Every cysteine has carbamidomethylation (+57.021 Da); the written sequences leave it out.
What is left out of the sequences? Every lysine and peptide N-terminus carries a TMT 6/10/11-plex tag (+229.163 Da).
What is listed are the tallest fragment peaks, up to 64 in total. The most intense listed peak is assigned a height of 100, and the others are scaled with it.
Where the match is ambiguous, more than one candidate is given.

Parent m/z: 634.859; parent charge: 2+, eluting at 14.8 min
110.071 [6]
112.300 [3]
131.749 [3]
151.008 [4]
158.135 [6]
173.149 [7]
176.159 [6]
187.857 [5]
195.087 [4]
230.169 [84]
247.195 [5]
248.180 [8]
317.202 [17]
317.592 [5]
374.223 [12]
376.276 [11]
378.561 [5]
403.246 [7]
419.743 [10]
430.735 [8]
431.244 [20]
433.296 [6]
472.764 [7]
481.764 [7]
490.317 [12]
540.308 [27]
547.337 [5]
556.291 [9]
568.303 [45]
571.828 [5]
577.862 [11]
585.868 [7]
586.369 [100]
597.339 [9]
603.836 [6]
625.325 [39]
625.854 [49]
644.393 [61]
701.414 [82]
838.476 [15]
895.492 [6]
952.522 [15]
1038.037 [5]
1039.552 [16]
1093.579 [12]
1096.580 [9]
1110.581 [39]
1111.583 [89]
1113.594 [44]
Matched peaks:
376.276 y1
433.296 y2
490.317 y3
547.337 y4
644.393 y5
701.414 y6
838.476 y7
419.743 y7²⁺
895.492 y8
952.522 y9
317.202 b1
374.223 b2
431.244 b3
568.303 b4
625.325 b5
403.246 a3
540.308 a4
625.854 prec-H2O²⁺
195.087 internal GH
110.071 H immonium
230.169 whole tag
Best hit: SGGHGPGGGK, probability 99%
Calculated monoisotopic mass: 1267.7039 Da
Explained intensity: 55%
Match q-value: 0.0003
Protein match: 26S proteasome regulatory subunit 4 (PSMC1, P62191)
Protein's organism: Homo sapiens
Measured neutral mass: 1267.703 Da
Order not fixed by the main ion series: none

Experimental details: Organisms in this study: Homo sapiens and Mus musculus. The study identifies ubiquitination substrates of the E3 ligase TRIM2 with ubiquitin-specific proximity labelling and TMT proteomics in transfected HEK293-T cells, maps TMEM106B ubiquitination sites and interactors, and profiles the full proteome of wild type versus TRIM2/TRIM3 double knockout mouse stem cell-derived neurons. Experimental condition: method: TMT isobaric labelling, high pH reversed-phase fractionation, nanoLC-MS/MS DDA; fraction: fraction 10. Digestion protease: trypsin. Peptides were fragmented with HCD.